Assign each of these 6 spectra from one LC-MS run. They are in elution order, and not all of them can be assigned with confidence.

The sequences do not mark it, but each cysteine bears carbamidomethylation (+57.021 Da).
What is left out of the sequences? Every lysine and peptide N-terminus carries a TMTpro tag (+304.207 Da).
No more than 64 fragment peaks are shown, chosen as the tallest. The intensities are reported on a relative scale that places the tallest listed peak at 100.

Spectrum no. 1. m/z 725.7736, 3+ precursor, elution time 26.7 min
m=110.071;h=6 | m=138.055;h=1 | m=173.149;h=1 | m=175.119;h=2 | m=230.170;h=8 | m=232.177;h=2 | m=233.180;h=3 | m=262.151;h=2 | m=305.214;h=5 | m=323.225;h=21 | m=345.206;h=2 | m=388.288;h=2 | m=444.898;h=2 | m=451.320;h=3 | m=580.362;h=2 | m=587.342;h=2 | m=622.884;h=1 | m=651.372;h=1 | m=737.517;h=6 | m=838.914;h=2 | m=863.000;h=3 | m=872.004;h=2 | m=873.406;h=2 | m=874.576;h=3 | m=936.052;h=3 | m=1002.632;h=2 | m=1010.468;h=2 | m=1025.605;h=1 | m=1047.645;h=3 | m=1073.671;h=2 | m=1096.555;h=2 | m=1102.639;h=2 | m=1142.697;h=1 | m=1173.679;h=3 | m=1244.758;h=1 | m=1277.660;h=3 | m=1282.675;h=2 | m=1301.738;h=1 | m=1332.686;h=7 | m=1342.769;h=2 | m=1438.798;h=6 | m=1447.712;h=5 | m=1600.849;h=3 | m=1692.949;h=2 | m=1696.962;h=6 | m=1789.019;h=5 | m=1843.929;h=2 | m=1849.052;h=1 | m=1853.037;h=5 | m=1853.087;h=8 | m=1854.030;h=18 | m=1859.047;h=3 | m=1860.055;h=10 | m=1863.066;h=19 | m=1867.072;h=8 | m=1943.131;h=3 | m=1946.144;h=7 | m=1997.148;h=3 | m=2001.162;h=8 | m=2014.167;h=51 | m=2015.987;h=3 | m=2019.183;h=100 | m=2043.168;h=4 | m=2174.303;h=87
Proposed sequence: no peptide assigned

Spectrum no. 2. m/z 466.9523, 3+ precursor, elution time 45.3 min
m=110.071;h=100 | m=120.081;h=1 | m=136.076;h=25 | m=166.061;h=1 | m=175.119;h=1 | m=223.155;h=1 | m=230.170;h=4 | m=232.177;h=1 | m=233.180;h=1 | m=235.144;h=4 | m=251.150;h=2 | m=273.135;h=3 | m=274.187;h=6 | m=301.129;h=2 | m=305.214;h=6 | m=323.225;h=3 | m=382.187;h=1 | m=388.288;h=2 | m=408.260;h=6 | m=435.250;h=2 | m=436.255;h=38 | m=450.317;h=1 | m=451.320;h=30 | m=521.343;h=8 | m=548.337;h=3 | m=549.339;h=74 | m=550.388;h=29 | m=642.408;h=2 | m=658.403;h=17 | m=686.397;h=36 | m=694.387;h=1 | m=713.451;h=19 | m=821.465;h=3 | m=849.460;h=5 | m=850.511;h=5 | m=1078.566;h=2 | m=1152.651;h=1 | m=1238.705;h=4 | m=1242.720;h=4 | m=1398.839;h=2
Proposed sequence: MGWGLVK 0.35
Fragment matches:
m=110.071;h=100 = n/a | m=120.081;h=1 = n/a | m=136.076;h=25 = n/a | m=166.061;h=1 = n/a | m=175.119;h=1 = n/a | m=223.155;h=1 = n/a | m=230.170;h=4 = n/a | m=232.177;h=1 = n/a | m=233.180;h=1 = n/a | m=235.144;h=4 = n/a | m=251.150;h=2 = n/a | m=273.135;h=3 = n/a | m=274.187;h=6 = n/a | m=301.129;h=2 = int GWG | m=305.214;h=6 = whole tag | m=323.225;h=3 = n/a | m=382.187;h=1 = n/a | m=388.288;h=2 = n/a | m=408.260;h=6 = a1 | m=435.250;h=2 = n/a | m=436.255;h=38 = b1 | m=450.317;h=1 = n/a | m=451.320;h=30 = y1 | m=521.343;h=8 = n/a | m=548.337;h=3 = n/a | m=549.339;h=74 = n/a | m=550.388;h=29 = y2 | m=642.408;h=2 = n/a | m=658.403;h=17 = n/a | m=686.397;h=36 = n/a | m=694.387;h=1 = n/a | m=713.451;h=19 = n/a | m=821.465;h=3 = a5 | m=849.460;h=5 = b5 | m=850.511;h=5 = n/a | m=1078.566;h=2 = n/a | m=1152.651;h=1 = n/a | m=1238.705;h=4 = n/a | m=1242.720;h=4 = n/a | m=1398.839;h=2 = precursor

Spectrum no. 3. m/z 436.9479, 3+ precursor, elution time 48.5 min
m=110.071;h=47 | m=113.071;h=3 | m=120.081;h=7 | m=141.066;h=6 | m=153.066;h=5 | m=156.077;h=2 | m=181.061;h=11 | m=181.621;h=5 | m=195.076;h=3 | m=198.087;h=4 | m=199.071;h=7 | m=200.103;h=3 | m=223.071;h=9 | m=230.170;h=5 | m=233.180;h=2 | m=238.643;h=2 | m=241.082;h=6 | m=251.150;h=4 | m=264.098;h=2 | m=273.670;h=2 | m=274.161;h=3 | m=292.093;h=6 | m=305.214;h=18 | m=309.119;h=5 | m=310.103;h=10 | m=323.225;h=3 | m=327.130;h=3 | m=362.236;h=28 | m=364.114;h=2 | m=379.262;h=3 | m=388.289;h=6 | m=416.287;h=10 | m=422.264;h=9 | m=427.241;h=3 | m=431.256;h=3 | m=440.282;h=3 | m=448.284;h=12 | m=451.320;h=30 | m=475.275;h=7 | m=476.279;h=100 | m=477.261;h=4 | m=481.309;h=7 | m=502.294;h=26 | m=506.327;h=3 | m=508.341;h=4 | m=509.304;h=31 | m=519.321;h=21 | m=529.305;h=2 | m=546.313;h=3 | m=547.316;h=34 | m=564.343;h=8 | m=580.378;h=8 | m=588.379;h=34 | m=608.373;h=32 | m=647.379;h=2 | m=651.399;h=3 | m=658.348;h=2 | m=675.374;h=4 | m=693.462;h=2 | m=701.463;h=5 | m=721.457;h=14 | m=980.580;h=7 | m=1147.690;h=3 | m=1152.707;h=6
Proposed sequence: none found

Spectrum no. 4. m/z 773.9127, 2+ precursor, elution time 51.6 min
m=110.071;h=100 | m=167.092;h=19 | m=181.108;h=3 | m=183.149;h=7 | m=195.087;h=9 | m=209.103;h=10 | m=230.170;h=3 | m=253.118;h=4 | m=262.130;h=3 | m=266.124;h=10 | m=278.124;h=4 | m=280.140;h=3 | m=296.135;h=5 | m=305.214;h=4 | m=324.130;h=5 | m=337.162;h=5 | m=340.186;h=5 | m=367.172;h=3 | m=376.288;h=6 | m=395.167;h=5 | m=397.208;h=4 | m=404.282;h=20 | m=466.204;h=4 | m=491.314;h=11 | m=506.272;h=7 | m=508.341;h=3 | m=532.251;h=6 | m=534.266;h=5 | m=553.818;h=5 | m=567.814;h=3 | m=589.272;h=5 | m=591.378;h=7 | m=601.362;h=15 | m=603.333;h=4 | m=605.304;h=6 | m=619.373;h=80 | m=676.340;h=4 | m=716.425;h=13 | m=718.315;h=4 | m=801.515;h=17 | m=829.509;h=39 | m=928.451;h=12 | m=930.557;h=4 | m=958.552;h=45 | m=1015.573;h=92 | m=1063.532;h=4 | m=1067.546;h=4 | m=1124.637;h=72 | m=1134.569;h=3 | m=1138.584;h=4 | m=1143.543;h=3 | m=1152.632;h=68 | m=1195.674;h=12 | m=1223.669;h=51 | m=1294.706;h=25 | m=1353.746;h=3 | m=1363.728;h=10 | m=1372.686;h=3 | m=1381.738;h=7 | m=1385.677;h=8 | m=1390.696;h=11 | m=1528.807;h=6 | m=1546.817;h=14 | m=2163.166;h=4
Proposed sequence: none found

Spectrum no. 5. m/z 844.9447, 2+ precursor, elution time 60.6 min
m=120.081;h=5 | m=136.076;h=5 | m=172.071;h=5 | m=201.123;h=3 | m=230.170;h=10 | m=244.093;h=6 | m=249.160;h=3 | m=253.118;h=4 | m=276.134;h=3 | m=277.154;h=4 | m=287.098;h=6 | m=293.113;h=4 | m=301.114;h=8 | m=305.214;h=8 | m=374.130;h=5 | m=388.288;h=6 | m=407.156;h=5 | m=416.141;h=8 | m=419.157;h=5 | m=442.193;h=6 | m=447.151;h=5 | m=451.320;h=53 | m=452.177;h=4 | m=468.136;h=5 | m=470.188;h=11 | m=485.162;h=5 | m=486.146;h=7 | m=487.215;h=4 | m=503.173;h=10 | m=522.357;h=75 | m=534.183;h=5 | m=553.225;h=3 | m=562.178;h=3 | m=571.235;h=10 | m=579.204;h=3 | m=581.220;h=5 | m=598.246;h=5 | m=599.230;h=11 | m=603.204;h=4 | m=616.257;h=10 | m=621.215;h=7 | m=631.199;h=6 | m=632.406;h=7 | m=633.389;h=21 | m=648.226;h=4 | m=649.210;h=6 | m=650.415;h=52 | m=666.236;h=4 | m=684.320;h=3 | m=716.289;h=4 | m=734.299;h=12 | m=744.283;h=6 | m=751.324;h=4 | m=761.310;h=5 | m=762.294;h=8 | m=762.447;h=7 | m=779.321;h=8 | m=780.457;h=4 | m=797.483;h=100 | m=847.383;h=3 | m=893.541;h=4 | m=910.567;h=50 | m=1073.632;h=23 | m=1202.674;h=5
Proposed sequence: no peptide assigned

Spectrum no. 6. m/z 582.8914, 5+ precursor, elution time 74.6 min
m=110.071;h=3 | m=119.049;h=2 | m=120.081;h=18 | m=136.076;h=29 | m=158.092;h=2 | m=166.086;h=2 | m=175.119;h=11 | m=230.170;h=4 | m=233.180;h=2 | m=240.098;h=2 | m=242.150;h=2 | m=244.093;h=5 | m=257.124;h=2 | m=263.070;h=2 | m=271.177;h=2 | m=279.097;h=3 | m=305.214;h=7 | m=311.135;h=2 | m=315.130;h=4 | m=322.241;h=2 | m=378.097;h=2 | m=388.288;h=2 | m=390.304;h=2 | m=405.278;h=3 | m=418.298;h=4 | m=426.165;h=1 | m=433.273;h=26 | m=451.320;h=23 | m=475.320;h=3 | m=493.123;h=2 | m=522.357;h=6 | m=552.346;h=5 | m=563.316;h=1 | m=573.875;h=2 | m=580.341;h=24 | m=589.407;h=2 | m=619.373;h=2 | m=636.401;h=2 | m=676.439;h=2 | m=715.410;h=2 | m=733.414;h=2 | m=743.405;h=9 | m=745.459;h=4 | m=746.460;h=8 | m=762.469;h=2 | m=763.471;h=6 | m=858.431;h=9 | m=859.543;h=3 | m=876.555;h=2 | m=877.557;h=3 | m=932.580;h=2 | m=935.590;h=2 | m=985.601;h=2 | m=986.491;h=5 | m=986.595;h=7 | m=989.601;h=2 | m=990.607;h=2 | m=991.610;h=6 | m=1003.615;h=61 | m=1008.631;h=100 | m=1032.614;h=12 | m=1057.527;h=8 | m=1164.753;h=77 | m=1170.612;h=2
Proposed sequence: none found

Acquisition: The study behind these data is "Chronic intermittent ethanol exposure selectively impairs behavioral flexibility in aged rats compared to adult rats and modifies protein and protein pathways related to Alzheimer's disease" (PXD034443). This one is from Rattus norvegicus. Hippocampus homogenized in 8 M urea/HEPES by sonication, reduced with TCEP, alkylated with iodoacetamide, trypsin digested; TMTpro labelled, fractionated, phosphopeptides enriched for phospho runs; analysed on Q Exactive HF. Digestion protease: trypsin. Instrument | Q Exactive HF.